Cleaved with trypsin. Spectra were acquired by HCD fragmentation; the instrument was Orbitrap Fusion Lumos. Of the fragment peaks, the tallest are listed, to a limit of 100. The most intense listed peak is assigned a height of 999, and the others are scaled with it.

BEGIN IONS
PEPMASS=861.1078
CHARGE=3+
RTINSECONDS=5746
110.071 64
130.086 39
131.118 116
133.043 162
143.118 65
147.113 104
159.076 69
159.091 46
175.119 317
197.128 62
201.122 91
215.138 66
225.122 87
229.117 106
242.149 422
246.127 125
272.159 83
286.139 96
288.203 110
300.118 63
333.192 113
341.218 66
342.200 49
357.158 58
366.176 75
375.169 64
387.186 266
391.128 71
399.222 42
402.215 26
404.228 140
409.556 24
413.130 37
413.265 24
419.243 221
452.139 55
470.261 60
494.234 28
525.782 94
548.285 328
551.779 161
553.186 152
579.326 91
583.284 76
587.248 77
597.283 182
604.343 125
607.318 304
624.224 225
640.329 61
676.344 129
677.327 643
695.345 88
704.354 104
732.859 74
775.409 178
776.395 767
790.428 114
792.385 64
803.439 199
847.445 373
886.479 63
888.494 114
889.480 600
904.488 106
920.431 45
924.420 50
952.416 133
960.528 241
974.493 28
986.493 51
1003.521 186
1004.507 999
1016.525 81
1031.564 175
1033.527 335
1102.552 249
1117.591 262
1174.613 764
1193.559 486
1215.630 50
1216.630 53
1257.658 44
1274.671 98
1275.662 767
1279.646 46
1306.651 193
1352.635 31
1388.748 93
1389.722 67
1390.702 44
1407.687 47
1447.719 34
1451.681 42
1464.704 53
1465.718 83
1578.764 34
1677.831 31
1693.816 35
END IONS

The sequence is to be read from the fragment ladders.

Precursor m/z 861.1078, charge 3+, neutral mass 2580.302 Da.

Starting from water plus a proton (19.018), the y series reads from the C-terminus:
y1 175.119: +156.101 = R
y2 288.203: +113.084 = L/I
y3 419.243: +131.040 = M
y4 548.285: +129.042 = E
y5 677.327: +129.042 = possibly E
y6 776.395: +99.068 = V
y7 889.480: +113.085 = L/I
y8 1004.507: +115.027 = D
y9 1117.591: +113.084 = L/I
y10 1174.613: +57.022 = G
y11 1275.662: +101.049 = T
y12 1388.748: +113.086 = L/I
Gap from the last y ion to MH+: 1192.56 = an open gap

The b series goes from the N-terminus, and its starting value is a proton (1.007):
b2 242.149: +241.142 = a gap, perhaps L/I + Q
b3 341.218: +99.069 = V
b4 470.261: +129.043 = E
b5 607.318: +137.057 = H
b7 803.439: +196.121 = a gap, perhaps P + V
b8 904.488: +101.049 = T
b9 1033.527: +129.039 = E
b10 1193.559: +160.032 = C(+57.02)
b11 1306.651: +113.092 = L/I
b12 1407.687: +101.036 = T
b13 1464.704: +57.017 = G

Partial sequence: [gap 241.142]VEH[gap 196.121]TEC[Carbamidomethyl]LTGLDLV[gap 129.042]EMLR. Mass does not tell L from I, so L stands for either.

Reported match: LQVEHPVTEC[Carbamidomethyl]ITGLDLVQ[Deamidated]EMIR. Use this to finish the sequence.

LQ accounts for the 241.142 gap (calc. 241.143).
PV accounts for the 196.121 gap (calc. 196.121).
Q[Deamidated] accounts for the 129.042 gap (calc. 129.043).
Total: 2580.293 Da calculated, 2580.302 Da from the precursor.

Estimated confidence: very high, 98%
Assignments:
  110.071 Imm-H
  133.043 Imm-C(cam)
  159.076 internal TG
  175.119 y1
  197.128 internal PV
  201.122 internal VT
  215.138 internal IT
  225.122 b2-NH3
  229.117 internal VE
  242.149 b2
  272.159 internal ITG
  286.139 internal GLD
  288.203 y2
  341.218 b3
  342.200 internal LDL
  357.158 internal C[Carbamidomethyl]IT-H2O
  366.176 internal VEH
  375.169 internal C[Carbamidomethyl]IT
  387.186 internal TGLD
  391.128 internal TEC[Carbamidomethyl]
  399.222 internal GLDL
  402.215 y3-NH3
  419.243 y3
  470.261 b4
  494.234 internal QVEH
  548.285 y4
  579.326 a5
  587.248 internal PVTEC[Carbamidomethyl]
  597.283 b10++
  607.318 b5
  677.327 y5
  695.345 b12-H2O++
  704.354 b12++
  732.859 b13++
  776.395 y6
  803.439 b7
  886.479 b8-H2O
  889.480 y7
  904.488 b8
  986.493 y8-H2O
  1004.507 y8
  1033.527 b9
  1117.591 y9
  1174.613 y10
  1193.559 b10
  1257.658 y11-H2O
  1275.662 y11
  1306.651 b11
  1388.748 y12
  1407.687 b12
  1464.704 b13
  1465.718 b13 13C